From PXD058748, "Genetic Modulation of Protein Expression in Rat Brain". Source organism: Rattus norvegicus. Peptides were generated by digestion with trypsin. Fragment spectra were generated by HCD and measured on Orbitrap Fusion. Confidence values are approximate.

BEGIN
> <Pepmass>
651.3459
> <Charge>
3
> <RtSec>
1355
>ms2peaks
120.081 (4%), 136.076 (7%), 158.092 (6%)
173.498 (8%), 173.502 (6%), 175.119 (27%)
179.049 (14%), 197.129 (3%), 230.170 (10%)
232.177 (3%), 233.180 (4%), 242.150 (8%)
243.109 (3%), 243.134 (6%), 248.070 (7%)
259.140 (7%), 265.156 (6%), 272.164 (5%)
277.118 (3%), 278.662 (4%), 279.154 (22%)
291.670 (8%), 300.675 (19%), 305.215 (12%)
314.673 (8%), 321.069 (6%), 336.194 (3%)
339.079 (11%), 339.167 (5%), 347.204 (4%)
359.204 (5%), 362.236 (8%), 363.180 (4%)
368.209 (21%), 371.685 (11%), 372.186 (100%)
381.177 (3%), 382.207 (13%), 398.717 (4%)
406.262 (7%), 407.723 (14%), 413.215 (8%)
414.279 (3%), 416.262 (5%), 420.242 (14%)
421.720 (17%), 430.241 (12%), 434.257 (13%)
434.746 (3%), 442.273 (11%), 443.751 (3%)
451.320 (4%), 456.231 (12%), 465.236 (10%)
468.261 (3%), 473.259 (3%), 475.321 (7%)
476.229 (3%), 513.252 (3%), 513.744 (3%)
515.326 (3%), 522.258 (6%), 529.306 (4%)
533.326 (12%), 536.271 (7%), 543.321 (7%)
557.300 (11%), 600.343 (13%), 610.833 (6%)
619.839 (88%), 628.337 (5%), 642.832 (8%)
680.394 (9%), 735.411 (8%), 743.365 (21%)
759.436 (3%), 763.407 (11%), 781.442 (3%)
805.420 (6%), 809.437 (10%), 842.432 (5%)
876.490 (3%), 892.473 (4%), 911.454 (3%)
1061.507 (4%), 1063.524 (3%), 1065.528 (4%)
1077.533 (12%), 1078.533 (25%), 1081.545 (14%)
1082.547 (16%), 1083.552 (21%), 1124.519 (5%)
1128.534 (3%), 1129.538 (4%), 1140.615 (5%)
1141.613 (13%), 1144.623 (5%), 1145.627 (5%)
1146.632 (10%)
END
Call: [TMTpro]-DHADSVTIEDNK[TMTpro]
Confidence: 85%
Other candidates: [TMTpro]-DHADVSTIEDNK[TMTpro] 15%
The peaks leave doubt about the order of one residue pair.
Mods: a TMTpro tag on the N-terminus and a TMTpro tag on K12; Elemental formula: C70[13C]14H136N18[15N]4O30; Calculated mass: 1951.0144 Da; Precursor mass error: +0.8 ppm; Explained intensity: 27%; Bond coverage: 8 of 11; From protein: Kinesin-like protein (Kif6, E9PSL8); Position in protein: 567-578; Measured neutral mass: 1951.016 Da
Peak annotations under the best match: 279.154 (b2^2); 305.215 (intact tag); 314.673 (b3^2); 363.180 (b4-H2O^2); 372.186 (b4^2); 420.242 (b1); 451.320 (y1); 456.231 (b6-H2O^2); 465.236 (b6^2); 529.306 (a2); 557.300 (b2); 600.343 (a3); 628.337 (b3); 680.394 (y3); 743.365 (b4); 809.437 (y4); 911.454 (b6-H2O)